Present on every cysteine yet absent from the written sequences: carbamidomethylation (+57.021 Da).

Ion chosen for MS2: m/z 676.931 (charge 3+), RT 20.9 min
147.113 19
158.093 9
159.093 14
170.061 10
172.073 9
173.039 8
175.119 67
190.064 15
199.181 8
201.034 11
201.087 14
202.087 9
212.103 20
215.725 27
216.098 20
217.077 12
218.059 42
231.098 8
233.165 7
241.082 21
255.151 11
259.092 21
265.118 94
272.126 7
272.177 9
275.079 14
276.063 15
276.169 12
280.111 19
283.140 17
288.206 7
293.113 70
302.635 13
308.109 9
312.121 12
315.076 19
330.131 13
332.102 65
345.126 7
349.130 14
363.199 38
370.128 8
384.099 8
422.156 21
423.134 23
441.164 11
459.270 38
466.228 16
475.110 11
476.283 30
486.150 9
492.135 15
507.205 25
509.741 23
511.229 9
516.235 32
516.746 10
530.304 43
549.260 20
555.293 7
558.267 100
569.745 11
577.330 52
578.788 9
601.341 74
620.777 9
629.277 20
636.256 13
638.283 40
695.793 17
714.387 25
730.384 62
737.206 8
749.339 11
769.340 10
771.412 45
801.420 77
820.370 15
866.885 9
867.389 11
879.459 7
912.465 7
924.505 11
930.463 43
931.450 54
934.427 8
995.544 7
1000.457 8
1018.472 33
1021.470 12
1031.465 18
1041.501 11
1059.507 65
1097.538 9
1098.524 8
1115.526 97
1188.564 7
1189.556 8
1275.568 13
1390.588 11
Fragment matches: 158.093 = y1-NH3+; 172.073 = internal-GN; 175.119 = y1+; 190.064 = a2+; 218.059 = b2+; 275.079 = internal-NC; 276.063 = internal-DC; 276.169 = y2+; 280.111 = internal-CF-CO; 308.109 = internal-CF; 315.076 = b3-NH3+; 332.102 = b3+; 345.126 = internal-CPS; 363.199 = y3+; 423.134 = internal-CFD; 466.228 = y8++; 475.110 = b4-NH3+; 476.283 = y4+; 492.135 = b4+; 509.741 = y9++; 549.260 = y10-H2O++; 558.267 = y10++; 577.330 = y5+; 629.277 = y11-H2O++; 638.283 = y11++; 695.793 = y12++; 714.387 = y6+; 737.206 = b6-NH3+; 771.412 = y7+; 931.450 = y8+; 1000.457 = y9-H2O+; 1018.472 = y9+; 1115.526 = y10+; 1275.568 = y11+; 1390.588 = y12+
Best hit: CGNCFDCPSCGHTLSTR
P(correct): 99%
PTMs: only the fixed ones
Elemental formula: C78H121N27O29S4
Calculated monoisotopic mass: 2027.7706 Da
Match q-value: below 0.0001
Protein match: Dynactin subunit 4 (EmuJ_000176000, A0A087VZS5)
Protein's organism: Echinococcus multilocularis
Observed mass: 2027.771 Da
Likely interfering peptide: YEEEAEAAGNLR [z=2] - 288.206 = y2+; 293.113 = b2+; 422.156 = b3+; 459.270 = y4+; 530.304 = y5+; 601.341 = y6+; 730.384 = y7+; 801.420 = y8+; 930.463 = y9+; 1059.507 = y10+

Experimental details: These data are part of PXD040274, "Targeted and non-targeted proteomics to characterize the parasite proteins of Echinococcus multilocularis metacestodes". The biological material was derived from Echinococcus multilocularis. Sample details: material: metacestode vesicle tissue; method: nanoLC C18, Q Exactive, data-dependent label-free. Digestion enzyme: trypsin. Spectra were acquired by HCD fragmentation.